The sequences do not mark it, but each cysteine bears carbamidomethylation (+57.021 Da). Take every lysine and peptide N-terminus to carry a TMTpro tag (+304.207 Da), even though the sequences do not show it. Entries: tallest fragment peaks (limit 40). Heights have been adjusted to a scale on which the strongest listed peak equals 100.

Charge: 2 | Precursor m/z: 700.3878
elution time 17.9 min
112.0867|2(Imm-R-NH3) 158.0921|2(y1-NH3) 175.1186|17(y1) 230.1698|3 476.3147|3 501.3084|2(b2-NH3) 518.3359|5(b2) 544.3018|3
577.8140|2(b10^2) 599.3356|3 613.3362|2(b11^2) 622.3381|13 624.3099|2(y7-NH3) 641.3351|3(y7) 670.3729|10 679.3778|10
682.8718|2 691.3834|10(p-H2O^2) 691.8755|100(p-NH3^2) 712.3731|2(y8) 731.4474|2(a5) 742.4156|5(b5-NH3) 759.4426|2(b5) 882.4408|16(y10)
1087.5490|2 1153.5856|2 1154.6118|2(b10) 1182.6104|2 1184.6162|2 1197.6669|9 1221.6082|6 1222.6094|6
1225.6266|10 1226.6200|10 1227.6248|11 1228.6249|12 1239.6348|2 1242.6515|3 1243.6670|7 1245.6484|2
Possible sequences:
1) GRP[+15.9949]GAP[+15.9949]GPAGAR - 0.35
Neutral mass: 1398.761 Da

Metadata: The sample under study is from Homo sapiens. Protein digestion was performed with trypsin. Data were collected with HCD fragmentation on Orbitrap Exploris 480.